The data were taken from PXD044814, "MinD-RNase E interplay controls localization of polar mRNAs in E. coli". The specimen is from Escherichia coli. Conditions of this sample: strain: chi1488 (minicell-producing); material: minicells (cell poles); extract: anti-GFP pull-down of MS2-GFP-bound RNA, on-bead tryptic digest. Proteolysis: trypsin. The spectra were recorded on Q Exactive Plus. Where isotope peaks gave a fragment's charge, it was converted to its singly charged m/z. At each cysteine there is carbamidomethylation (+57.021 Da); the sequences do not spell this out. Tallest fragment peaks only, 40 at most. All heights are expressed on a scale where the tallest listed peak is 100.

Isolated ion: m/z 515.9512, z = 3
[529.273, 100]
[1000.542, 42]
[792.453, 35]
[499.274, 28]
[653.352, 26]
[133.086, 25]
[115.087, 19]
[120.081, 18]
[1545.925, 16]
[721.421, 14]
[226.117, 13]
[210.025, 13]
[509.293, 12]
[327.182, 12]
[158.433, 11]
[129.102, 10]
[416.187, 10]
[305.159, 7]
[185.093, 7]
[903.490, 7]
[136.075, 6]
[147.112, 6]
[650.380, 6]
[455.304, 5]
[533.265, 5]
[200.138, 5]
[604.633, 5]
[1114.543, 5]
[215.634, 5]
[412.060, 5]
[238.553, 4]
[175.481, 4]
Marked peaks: 129.102 = y1-H2O, 136.075 = Y immonium, 147.112 = y1, 226.117 = internal PQ, 305.159 = b6-NH3²⁺, 416.187 = b4, 509.293 = y9²⁺, 529.273 = b5, 650.380 = y5, 721.421 = y6, 792.453 = y7, 903.490 = y8-NH3, 1000.542 = y9-NH3
Peptide call: DRSGLPQAALNYIK, high
Mods: none | Theoretical neutral mass: 1544.8311 Da | Precursor mass error: +0.4 ppm | Bonds covered: 6 of 13 | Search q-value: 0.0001 | Protein: Adenylosuccinate synthetase (purA, P0A7D6) | Measured neutral mass: 1544.832 Da | Stretches of unproven order: D1-G4, P6-Q7, L10-I13